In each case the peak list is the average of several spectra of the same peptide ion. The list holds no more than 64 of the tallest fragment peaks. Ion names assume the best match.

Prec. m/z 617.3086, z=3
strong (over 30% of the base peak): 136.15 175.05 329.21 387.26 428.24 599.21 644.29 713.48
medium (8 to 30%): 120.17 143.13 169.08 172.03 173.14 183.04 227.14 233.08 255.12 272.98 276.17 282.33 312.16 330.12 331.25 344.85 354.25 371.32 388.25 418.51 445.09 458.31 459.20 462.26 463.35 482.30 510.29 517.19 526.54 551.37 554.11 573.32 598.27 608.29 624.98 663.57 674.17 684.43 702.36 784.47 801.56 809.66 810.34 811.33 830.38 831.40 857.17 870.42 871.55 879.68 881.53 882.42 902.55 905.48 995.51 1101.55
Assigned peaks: 120.17 is imm. F, 172.03 is b2+, 175.05 is y1+, 255.12 is b3-H2O+, 272.98 is b3+, 312.16 is y3-NH3+, 329.21 is y3+, 428.24 is y4+, 598.27 is y6+, 713.48 is y7+, 784.47 is y8+, 830.38 is b8-H2O+, 871.55 is y9+
Candidates:
#1 GNTVTIDFMSADGIVPGR | confident
PTMs: none | Chemical formula: C79H128N22O27S | Monoisotopic mass: 1848.9040 Da | Bonds covered: 9 of 17 | Source protein: Lipophilic envelope-spanning tunnel protein B (letB, P76272) | Position in protein: 46-63 | Species: Escherichia coli

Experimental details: organism=Escherichia coli. Which fragmentation method? HCD. MS2 resolution: low (0.5 m/z tolerance).